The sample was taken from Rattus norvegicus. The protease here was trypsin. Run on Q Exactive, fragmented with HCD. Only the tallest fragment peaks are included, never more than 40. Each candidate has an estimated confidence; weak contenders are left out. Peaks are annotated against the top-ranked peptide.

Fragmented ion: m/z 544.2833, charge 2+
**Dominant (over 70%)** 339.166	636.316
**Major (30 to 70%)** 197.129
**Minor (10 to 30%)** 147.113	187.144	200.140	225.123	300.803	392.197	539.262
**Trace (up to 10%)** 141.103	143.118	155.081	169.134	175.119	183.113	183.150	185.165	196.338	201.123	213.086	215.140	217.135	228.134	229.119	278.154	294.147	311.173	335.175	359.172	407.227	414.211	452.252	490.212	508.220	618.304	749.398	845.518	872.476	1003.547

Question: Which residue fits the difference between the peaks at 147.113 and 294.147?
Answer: Difference 147.034, in line with methionine (M) with oxidation (residue mass 147.035).

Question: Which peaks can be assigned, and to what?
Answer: 147.113 = y1 | 294.147 = y2 | 636.316 = y5 | 749.398 = y6 | 225.123 = b2 | 339.166 = b3 | 452.252 = b4 | 618.304 = y5-H2O | 197.129 = a2 | 311.173 = a3 | 200.140 = LN-CO internal | 228.134 = LN internal

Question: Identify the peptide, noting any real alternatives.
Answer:
* (-17.03)-QLNIARDM(+15.99)K (95%)

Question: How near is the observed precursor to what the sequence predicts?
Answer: The computed m/z is 544.2819; the error is therefore +2.6 ppm.

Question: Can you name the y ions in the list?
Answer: y1, y2, y5 and y6.

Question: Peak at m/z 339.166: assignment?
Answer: The signal at m/z 339.166 corresponds to b3, namely the first 3 residues (QLN), charge 1+.

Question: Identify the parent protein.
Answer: Tetratricopeptide repeat protein 28 (Ttc28, A0A8I5ZTF5), residues 1000 to 1008 (not unique: other genes encoding it, 1).